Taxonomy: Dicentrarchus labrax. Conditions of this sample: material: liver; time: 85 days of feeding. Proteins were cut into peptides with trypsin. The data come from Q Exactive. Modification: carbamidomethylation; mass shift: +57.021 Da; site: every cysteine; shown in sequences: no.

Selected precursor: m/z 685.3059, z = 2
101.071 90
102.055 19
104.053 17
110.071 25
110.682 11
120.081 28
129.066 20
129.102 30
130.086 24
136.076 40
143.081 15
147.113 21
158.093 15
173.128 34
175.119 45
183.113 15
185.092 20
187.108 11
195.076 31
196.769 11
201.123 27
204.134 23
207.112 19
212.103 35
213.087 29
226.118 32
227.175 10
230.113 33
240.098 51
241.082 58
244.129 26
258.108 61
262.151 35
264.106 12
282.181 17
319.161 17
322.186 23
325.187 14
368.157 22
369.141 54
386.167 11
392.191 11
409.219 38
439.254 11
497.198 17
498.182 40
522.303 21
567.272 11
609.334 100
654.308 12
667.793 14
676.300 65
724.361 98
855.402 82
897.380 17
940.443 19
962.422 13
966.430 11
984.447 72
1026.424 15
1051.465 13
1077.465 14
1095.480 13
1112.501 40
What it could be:
  QEQEMDSLSFR: 0.99
Modified residues: none
Monoisotopic mass: 1368.5980 Da
Error: -0.5 ppm
Cleavages seen: 9 of 10
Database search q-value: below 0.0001
Residues the ladder does not order: Q1-E2
Fragment annotation:
  101.071 a1
  102.055 imm(E)
  104.053 imm(M)
  120.081 imm(F)
  158.093 y1-NH3
  173.128 int. SL-CO
  175.119 y1
  183.113 int. SL-H2O
  201.123 int. SL
  230.113 a2
  240.098 b2-H2O
  241.082 b2-NH3
  258.108 b2
  322.186 y2
  368.157 b3-H2O
  369.141 b3-NH3
  386.167 b3
  392.191 y3-NH3
  409.219 y3
  497.198 b4-H2O
  498.182 b4-NH3
  522.303 y4
  609.334 y5
  676.300 p-H2O++
  724.361 y6
  855.402 y7
  966.430 y8-H2O
  984.447 y8
  1095.480 y9-NH3
  1112.501 y9